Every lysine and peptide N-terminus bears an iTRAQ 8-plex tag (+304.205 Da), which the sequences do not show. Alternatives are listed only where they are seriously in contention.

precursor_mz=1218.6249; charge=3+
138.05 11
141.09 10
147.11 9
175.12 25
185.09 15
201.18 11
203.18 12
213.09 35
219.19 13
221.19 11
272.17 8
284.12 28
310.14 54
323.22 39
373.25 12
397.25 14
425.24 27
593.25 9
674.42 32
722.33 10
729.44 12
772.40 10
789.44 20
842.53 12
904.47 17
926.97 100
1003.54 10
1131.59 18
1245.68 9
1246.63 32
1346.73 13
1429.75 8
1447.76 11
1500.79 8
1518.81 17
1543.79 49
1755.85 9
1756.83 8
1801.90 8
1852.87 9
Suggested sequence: Q(-17.03)SLILSTSQTTAPDAPPDPTVDQVDDTSIVVR
Assignment confidence: 70%
Interpreted peaks: y1 at 175.12, internal-PD-CO at 185.09, internal-PD at 213.09, internal-APD at 284.12, internal-PPD at 310.14, y3 at 373.25, internal-PDAPPD at 593.25, y6 at 674.42, b4 at 729.44, y14²⁺ at 772.40, y7 at 789.44, b5 at 842.53, y8 at 904.47, y17²⁺ at 926.97, y9 at 1003.54, y10 at 1131.59, b9 at 1245.68, y11 at 1246.63, b10 at 1346.73, b11-H2O at 1429.75, b11 at 1447.76, b12-H2O at 1500.79, b12 at 1518.81, y14 at 1543.79, y16 at 1755.85

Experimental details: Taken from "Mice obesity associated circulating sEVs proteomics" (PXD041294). The sample: organism: Mus musculus; strain: C57BL/6; material: circulating small extracellular vesicles from blood; extract: ultracentrifugation-purified small extracellular vesicles, tryptic peptides; diet: control diet and high fat diet samples mixed (iTRAQ). Proteins were subjected to digestion with trypsin. Instrument = Q Exactive.